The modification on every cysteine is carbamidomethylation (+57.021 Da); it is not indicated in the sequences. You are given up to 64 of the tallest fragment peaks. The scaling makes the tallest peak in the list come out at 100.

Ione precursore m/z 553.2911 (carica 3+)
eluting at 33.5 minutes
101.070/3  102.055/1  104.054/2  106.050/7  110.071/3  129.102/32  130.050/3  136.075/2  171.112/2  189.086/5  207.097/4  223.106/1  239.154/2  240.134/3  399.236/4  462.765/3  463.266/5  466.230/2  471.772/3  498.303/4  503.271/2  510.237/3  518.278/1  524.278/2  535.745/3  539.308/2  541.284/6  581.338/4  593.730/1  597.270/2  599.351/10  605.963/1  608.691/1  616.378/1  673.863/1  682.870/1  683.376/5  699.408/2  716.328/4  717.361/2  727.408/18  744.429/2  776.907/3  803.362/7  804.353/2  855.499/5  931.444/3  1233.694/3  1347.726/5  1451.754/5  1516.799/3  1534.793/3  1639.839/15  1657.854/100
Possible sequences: {"(ac)-SIRVTQKSYKMSTS": 0.99}
Mods: acetylation on the N-terminus
Calculated mass: 1656.8505 Da
Precursor error: +0.6 ppm
Bond coverage: 11 of 13
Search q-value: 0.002
Taxon: Mus musculus
Measured neutral mass: 1656.851 Da
Residues whose order the peaks leave open: I2-R3, Y9-K10
Peak identities:
101.070/3 [immonium Q]  102.055/1 [a1]  104.054/2 [immonium M]  106.050/7 [y1]  110.071/3 [unknown]  129.102/32 [unknown]  130.050/3 [b1]  136.075/2 [immonium Y]  171.112/2 [unknown]  189.086/5 [y2-H2O]  207.097/4 [y2]  223.106/1 [unknown]  239.154/2 [unknown]  240.134/3 [unknown]  399.236/4 [b3]  462.765/3 [b8-H2O++]  463.266/5 [unknown]  466.230/2 [y8++]  471.772/3 [b8++]  498.303/4 [b4]  503.271/2 [unknown]  510.237/3 [internal SYKM]  518.278/1 [unknown]  524.278/2 [unknown]  535.745/3 [unknown]  539.308/2 [unknown]  541.284/6 [unknown]  581.338/4 [b5-H2O]  593.730/1 [unknown]  597.270/2 [unknown]  599.351/10 [b5]  605.963/1 [unknown]  608.691/1 [unknown]  616.378/1 [unknown]  673.863/1 [b11-H2O++]  682.870/1 [b11++]  683.376/5 [unknown]  699.408/2 [unknown]  716.328/4 [y6]  717.361/2 [unknown]  727.408/18 [b6]  744.429/2 [unknown]  776.907/3 [b13++]  803.362/7 [y7]  804.353/2 [unknown]  855.499/5 [b7]  931.444/3 [unknown]  1233.694/3 [b10]  1347.726/5 [unknown]  1451.754/5 [b12]  1516.799/3 [unknown]  1534.793/3 [b13-H2O]  1639.839/15 [unknown]  1657.854/100 [prec]

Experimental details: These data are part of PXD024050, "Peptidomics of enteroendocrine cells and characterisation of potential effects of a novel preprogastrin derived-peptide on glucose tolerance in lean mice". Taxonomy: Mus musculus. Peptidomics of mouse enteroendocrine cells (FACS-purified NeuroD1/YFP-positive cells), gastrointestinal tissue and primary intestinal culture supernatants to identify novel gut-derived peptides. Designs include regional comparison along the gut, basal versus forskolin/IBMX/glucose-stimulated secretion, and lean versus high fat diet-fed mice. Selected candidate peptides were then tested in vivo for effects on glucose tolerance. Which protease was used? None; the peptides were measured undigested. The instrument used was Q Exactive.